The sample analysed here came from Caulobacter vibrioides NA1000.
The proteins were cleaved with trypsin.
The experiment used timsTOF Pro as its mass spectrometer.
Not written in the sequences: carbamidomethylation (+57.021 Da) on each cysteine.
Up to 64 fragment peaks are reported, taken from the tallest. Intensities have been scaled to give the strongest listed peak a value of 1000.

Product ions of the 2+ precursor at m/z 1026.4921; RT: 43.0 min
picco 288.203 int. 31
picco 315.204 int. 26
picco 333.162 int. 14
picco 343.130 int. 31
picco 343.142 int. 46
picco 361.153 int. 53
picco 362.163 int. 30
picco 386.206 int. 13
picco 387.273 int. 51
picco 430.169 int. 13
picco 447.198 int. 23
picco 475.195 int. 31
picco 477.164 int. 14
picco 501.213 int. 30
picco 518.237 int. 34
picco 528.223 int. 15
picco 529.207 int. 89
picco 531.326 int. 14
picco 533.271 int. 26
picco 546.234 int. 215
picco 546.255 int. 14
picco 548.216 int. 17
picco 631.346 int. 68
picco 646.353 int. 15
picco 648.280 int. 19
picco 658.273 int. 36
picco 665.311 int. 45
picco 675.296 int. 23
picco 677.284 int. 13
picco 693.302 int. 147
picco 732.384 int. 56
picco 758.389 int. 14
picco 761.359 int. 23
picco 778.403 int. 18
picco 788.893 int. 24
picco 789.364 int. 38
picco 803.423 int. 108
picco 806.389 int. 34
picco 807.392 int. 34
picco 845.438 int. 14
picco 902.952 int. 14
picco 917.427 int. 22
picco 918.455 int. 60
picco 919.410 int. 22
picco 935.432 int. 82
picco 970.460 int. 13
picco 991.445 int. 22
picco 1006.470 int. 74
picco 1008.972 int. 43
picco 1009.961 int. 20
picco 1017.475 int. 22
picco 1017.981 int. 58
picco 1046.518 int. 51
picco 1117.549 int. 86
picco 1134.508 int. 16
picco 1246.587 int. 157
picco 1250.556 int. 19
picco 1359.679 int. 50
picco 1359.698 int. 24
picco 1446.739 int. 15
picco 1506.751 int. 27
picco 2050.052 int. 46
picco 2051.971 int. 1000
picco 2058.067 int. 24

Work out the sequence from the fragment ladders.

Precursor record: m/z 1026.4921 | charge 2+ | neutral mass 2050.970 Da.

The y series goes from the C-terminus, and its starting value is water plus a proton (19.018):
y2 288.203: +269.185 = a gap (could be L/I + R, in either order)
y3 387.273: +99.070 = V
y5 631.346: +244.073 = a gap (could be D + E, or M(+15.99) + P, in either order)
y6 732.384: +101.038 = T
y7 803.423: +71.039 = A
y8 918.455: +115.032 = D
y9 1046.518: +128.063 = Q
y10 1117.549: +71.031 = A
y11 1246.587: +129.038 = E
y12 1359.679: +113.092 = L/I
y13 1506.751: +147.072 = F
Last y ion to MH+: 545.23 = a gap that this step does not resolve

We read the b series from the N-terminus, starting from a proton (1.007):
b? 361.153: +360.146 = a gap that this step does not resolve
b? 475.195: +114.042 = N
b? 546.234: +71.039 = A
b? 693.302: +147.068 = F
b? 806.389: +113.087 = L/I
b? 935.432: +129.043 = E
b? 1006.470: +71.038 = A

Reading, N- to C-terminus: [360.146 Da]NAFLEAQDAT[244.073 Da]V[269.185 Da] (unresolved stretches are given as masses). Any L could be I.

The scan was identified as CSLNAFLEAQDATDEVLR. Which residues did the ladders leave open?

Gap 360.146 -> C(cam)SL (360.147)
Gap 244.073 -> DE (244.070)
Gap 269.185 -> LR (269.185)
Whole peptide: calculated 2050.963 Da, measured 2050.970.

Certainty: very strong, 99%
Peak labels: 2051.97 = parent, 546.23 = b5, 1246.59 = y11, 693.30 = b6, 803.42 = y7, 529.21 = b5-NH3, 1117.55 = y10, 935.43 = b8, 1006.47 = b9, 631.35 = y5, 918.46 = y8, 1017.98 = parent-NH3++, 732.38 = y6, 361.15 = b3, 1046.52 = y9, 387.27 = y3, 1359.68 = y12, 343.14 = b3-H2O, 665.31 = a6, 789.36 = b7-NH3, 807.39 = b7 isotope, 806.39 = b7, 518.24 = a5, 288.20 = y2, 475.20 = b4, 1506.75 = y13, 675.30 = b6-H2O, 917.43 = b8-H2O, 1017.48 = parent-H2O++, 1134.51 = b10, 528.22 = b5-H2O, 333.16 = a3, 902.95 = y16++, 386.21 = int(SLNA)